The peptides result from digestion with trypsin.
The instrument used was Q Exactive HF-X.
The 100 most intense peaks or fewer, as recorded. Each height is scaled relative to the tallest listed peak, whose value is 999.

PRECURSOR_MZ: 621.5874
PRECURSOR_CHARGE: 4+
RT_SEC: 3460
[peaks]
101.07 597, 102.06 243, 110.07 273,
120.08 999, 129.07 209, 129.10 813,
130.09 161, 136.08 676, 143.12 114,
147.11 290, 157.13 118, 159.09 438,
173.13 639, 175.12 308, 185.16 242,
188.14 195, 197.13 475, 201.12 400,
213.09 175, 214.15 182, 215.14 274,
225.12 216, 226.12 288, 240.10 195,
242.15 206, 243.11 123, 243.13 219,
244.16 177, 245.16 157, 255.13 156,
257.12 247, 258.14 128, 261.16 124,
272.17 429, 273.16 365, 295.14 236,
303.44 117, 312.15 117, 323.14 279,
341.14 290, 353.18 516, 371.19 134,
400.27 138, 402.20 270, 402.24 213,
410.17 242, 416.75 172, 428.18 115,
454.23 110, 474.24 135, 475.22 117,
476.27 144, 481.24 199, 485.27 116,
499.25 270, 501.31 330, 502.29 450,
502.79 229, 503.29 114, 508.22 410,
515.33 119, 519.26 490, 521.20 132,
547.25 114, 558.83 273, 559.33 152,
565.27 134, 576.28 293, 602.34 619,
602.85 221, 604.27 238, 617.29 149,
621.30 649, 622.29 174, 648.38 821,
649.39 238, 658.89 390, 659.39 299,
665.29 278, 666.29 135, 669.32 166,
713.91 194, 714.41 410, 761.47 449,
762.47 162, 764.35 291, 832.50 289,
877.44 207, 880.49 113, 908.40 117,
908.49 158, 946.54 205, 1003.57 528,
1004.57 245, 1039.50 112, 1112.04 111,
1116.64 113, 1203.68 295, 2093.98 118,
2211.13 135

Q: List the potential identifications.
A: ELQQPQDSLQLSLGNALFTKPR
Estimated probability: 99%

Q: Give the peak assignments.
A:
120.08 Imm-F
648.38 y5
173.13 internal SL-CO
602.34 y11^2
101.07 Imm-Q
1003.57 y9
353.18 b3-H2O
502.29 y9^2
761.47 y6
272.17 y2
714.41 y13-NH3^2
201.12 internal SL
658.89 y12^2
501.31 y4
175.12 y1
659.39 y12^2 M+1
1203.68 y11
341.14 internal PQD
832.50 y7
226.12 internal QP
215.14 a2
558.83 y10^2
499.25 b4
257.12 internal QQ
1004.57 y9 M+1
102.06 a1
649.39 y5 M+1
502.79 y9^2 M+1
602.85 y11^2 M+1
243.13 b2
225.12 b2-H2O
242.15 internal LQ
946.54 y8
481.24 b4-H2O
713.91 y13-H2O^2
214.15 internal LQ-CO
416.75 y7^2
669.32 internal PQDSLQ
762.47 y6 M+1
559.33 y10^2 M+1
400.27 y3
371.19 b3
258.14 internal SLG
261.16 internal LF
243.11 internal GNA
908.40 b8-H2O
428.18 internal PQDS
503.29 y9^2 M+2
880.49 y16^2
1116.64 y10
1039.50 b9

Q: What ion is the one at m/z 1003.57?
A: Peak m/z 1003.57 -> y9: the last 9 residues (GNALFTKPR), charge 1+.

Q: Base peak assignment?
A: You are looking at Imm-F at m/z 120.08, which corresponds to the immonium ion of phenylalanine.

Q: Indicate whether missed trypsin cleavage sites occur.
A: Zero missed sites.